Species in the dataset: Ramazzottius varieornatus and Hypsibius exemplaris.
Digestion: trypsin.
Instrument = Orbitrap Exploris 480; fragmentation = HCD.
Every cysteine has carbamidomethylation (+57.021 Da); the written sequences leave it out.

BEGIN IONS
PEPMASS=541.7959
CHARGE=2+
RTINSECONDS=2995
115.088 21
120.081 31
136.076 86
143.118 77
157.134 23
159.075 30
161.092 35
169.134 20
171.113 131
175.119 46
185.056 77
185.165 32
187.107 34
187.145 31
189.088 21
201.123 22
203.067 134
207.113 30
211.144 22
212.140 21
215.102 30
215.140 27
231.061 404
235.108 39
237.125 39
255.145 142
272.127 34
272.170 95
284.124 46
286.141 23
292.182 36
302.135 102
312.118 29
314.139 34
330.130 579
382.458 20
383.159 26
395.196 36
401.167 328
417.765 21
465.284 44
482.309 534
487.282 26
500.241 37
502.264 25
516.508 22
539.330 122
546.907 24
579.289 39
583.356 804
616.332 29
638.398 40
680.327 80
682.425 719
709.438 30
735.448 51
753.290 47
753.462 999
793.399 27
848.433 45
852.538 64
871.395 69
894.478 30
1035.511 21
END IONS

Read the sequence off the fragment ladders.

The precursor ion at m/z 541.7959 carries charge 2+, so its neutral mass is 1081.577 Da.

y series | from C-terminus | start H2O + H+ (19.018):
y1 175.119: +156.101 = R
y2 272.170: +97.051 = P
y4 482.309: +210.139 = a gap consistent with L/I + P
y5 583.356: +101.047 = T
y6 682.425: +99.069 = V
y7 753.462: +71.037 = A
y8 852.538: +99.076 = V
From the last y ion to the intact peptide (MH+): 230.05 = tentatively D + D

b-ion ladder, read starting at the N-terminus, from a single proton (1.007):
b2 231.061: +230.054 = tentatively D + D
b3 330.130: +99.069 = V
b4 401.167: +71.037 = A

That gives [230.054]VAVT[210.139]PR; these steps do not settle the rest.

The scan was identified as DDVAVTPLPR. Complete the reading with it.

230.054 = DD (calculated 230.054)
210.139 = PL (calculated 210.137)
Calculated mass 1081.577 Da; observed 1081.577 Da.

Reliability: 99%
Ion assignments: {"internal-VA-CO": 143.118, "internal-VA": 171.113, "y1": 175.119, "internal-DV-CO": 187.107, "internal-VT": 201.123, "a2": 203.067, "internal-PL": 211.144, "internal-DV": 215.102, "b2": 231.061, "y2-NH3": 255.145, "y2": 272.170, "internal-DVA": 286.141, "y5²⁺": 292.182, "a3": 302.135, "b3-H2O": 312.118, "b3": 330.130, "b4-H2O": 383.159, "b4": 401.167, "y8-H2O²⁺": 417.765, "y4-NH3": 465.284, "y4": 482.309, "y5": 583.356, "b7-H2O": 680.327, "y6": 682.425, "y7-H2O": 735.448, "y7": 753.462, "y8": 852.538}